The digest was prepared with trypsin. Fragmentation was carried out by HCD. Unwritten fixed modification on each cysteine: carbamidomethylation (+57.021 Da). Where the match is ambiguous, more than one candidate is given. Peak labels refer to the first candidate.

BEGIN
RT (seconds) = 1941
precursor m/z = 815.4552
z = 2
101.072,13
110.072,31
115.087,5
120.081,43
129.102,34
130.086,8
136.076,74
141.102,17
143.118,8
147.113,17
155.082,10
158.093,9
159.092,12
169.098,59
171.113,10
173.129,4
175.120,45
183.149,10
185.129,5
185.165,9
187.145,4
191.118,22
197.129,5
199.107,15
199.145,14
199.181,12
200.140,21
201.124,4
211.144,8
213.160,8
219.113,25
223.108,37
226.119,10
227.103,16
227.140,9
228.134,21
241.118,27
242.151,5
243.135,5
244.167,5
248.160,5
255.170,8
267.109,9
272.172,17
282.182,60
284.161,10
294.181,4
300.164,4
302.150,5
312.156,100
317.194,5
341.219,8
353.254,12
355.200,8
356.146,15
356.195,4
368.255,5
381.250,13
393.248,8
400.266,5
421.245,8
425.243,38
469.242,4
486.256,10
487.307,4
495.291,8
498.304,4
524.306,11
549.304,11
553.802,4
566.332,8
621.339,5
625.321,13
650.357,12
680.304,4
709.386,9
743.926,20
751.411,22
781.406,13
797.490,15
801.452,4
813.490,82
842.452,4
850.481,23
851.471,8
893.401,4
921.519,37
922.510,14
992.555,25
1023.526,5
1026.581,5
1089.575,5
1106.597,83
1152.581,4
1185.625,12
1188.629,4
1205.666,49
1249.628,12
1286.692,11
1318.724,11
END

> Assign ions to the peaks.
175.120 → y1+
272.172 → y2+
400.266 → y3+
487.307 → y4+
650.357 → y5+
751.411 → y6+
850.481 → y7+
921.519 → y8+
992.555 → y9+
1106.597 → y10+
553.802 → y10++
1205.666 → y11+
743.926 → y14++
241.118 → b2+
312.156 → b3+
425.243 → b4+
524.306 → b5+
709.386 → b7+
158.093 → y1-NH3+
1089.575 → y10-NH3+
1188.629 → y11-NH3+
223.108 → b2-H2O+
284.161 → a3+
141.102 → internal PA-CO
143.118 → internal AV-CO
169.098 → internal PA
171.113 → internal AV
173.129 → internal VT-CO
185.129 → internal AL
185.165 → internal LV-CO
201.124 → internal VT
213.160 → internal LV
242.151 → internal AAV
282.182 → internal PAL
356.195 → internal VNAA
381.250 → internal PALV
495.291 → internal PALVN
566.332 → internal PALVNA
136.076 → Y immonium

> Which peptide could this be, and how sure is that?
[+42.0106]-TPALVNAAVTYSKPR [very high]

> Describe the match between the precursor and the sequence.
Taking 815.4516 as the calculated m/z, the error equals +4.4 ppm.